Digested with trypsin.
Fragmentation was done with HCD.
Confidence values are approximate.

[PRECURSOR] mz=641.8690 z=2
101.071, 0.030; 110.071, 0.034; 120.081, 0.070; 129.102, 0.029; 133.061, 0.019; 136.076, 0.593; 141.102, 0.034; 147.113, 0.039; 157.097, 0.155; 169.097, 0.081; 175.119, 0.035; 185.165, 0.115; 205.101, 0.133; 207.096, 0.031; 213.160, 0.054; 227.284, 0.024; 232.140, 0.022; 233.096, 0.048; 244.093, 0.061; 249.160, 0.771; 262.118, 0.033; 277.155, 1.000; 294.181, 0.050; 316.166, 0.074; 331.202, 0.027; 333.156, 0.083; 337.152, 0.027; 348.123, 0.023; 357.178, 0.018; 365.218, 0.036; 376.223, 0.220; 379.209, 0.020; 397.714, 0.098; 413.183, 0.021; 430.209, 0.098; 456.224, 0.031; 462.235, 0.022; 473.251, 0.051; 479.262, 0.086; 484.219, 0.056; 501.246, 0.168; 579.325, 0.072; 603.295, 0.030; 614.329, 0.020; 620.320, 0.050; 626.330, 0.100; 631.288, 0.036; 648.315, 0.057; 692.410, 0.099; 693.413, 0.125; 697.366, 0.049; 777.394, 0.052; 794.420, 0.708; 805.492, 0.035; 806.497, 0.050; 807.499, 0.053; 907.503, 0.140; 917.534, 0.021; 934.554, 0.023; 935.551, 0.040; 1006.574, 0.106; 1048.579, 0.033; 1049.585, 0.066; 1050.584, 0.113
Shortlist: {"YLVIPAFNAFK": "toss-up, 45%", "YLVLPAFNAFK": "toss-up, 45%"}
Leucine and isoleucine cannot be told apart here.
Neutral mass: 1281.723 Da
What each peak is, assuming the first:
277.155 → b2+
249.160 → a2+
794.420 → y7+
136.076 → immonium Y
376.223 → b3+
501.246 → internal PAFNA
907.503 → y8+
185.165 → internal LV-CO
1006.574 → y9+
626.330 → y5+
430.209 → internal PAFN
397.714 → y7++
479.262 → y4+
333.156 → internal AFN
169.097 → internal PA
316.166 → internal PAF
120.081 → immonium F
648.315 → internal PAFNAF
213.160 → internal LV
777.394 → y7-NH3+
294.181 → y2+
697.366 → y6+
147.113 → y1+
365.218 → y3+
141.102 → internal PA-CO
262.118 → internal FN
129.102 → y1-H2O+
462.235 → y4-NH3+